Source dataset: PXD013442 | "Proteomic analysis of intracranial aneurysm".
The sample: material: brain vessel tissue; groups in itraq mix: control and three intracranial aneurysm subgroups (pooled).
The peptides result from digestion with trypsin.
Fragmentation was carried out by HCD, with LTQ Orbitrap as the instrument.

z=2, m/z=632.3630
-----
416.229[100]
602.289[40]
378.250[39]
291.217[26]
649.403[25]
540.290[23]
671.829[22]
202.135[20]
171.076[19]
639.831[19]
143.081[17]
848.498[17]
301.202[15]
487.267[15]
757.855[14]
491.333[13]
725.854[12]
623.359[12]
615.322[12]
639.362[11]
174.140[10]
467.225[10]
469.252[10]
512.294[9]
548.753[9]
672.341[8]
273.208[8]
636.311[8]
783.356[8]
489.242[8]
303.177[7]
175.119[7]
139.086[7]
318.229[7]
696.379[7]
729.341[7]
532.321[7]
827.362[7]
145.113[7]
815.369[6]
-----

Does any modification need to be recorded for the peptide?
Yes, as follows: an iTRAQ 4-plex tag on the N-terminus and an iTRAQ 4-plex tag on K10.

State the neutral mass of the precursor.
That works out to 1262.711 Da: (m/z − 1.00728) × 2.

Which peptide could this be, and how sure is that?
[iTRAQ4plex]-GVDAQGTLSK[iTRAQ4plex]
Est. probability: 99%

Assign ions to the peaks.
416.229 b3
378.250 y2
291.217 y1
649.403 y5
202.135 b1
848.498 y7
301.202 b2
487.267 b4
491.333 y3
623.359 prec-H2O^2
615.322 b5
174.140 a1
469.252 b4-H2O
672.341 b6
273.208 a2

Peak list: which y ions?
y1, y2, y3, y5 and y7.